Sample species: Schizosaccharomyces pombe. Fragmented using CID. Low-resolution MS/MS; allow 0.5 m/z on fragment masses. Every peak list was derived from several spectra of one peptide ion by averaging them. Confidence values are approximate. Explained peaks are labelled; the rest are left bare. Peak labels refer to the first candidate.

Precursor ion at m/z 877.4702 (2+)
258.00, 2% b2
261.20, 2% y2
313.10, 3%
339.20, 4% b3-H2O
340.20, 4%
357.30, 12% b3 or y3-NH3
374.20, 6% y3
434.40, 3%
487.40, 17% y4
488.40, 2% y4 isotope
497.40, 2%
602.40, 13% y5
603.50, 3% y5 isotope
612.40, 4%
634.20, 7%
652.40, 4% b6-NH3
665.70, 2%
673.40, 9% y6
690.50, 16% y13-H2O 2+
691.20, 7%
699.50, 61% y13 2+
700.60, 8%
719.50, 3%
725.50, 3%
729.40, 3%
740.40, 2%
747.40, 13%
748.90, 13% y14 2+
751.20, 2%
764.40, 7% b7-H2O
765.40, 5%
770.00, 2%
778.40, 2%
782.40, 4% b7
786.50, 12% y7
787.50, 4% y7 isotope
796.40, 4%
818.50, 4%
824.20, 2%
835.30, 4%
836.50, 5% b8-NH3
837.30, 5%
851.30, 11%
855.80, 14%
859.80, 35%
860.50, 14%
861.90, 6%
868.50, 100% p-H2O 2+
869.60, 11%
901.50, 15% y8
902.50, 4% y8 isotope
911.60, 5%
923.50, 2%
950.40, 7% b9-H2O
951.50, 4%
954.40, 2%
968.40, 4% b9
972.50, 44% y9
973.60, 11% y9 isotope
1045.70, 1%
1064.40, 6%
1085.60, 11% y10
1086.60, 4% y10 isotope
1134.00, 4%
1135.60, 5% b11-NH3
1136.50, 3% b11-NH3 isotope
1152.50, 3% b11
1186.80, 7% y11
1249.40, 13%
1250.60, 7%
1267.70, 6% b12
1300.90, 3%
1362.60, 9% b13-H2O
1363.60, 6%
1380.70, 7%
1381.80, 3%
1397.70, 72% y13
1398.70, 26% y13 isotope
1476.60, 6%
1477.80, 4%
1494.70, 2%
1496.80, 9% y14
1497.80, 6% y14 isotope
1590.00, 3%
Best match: QEVPNTIADLADILNK - almost certain, 99%
Mods: none; Theoretical neutral mass: 1752.9258 Da; Source protein: Large ribosomal subunit protein mL67 (mhr1, O60147)